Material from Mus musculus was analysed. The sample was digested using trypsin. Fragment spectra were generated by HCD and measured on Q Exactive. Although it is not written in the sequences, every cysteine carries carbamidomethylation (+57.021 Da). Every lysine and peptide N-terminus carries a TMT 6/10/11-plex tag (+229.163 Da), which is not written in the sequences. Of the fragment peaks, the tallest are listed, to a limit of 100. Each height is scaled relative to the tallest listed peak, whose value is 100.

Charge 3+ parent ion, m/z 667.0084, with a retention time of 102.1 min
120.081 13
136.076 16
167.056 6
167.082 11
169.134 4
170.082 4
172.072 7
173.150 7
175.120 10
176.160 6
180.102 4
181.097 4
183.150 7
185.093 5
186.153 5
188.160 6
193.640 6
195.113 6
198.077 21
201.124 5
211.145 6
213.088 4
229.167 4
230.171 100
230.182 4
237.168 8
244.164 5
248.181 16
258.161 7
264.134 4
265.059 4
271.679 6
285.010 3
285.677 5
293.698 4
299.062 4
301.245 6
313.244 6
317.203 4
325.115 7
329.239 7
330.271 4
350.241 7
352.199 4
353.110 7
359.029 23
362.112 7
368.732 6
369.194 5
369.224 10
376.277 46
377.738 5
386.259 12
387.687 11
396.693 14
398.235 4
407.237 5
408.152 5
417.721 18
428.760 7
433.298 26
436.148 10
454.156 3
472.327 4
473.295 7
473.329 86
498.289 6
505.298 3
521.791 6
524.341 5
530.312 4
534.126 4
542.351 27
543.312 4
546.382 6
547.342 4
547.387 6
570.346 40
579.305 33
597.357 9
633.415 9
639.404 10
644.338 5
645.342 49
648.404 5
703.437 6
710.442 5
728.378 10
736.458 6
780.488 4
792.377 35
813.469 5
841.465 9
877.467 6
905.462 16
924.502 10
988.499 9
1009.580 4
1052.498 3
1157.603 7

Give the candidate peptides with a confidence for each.
1. VGSGDM[Oxidation]LM[Oxidation]LPPS[Phospho]PK: 99%

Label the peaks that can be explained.
tag ion at 230.17; y2++ at 237.17; y3-H3PO4++ at 271.68; a1+ at 301.25; b1+ at 329.24; internal PPS[Phospho] at 362.11; y5-H3PO4++ at 368.73; y4++ at 369.19; y1+ at 376.28; b2+ at 386.26; y5++ at 417.72; b3+ at 473.30; y2+ at 473.33; b4+ at 530.31; y3-H3PO4+ at 542.35; y4-H3PO4+ at 639.40; b5+ at 645.34; b6-CH4SO+ at 728.38; y5-H3PO4+ at 736.46; b6+ at 792.38; b7-CH4SO+ at 841.47; a7+ at 877.47; b7+ at 905.46; b8-CH4SO+ at 988.50; b8+ at 1052.50

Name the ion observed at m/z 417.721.
The m/z 417.721 peak is y5++, meaning the last 5 residues (PPSPK), charge 2+.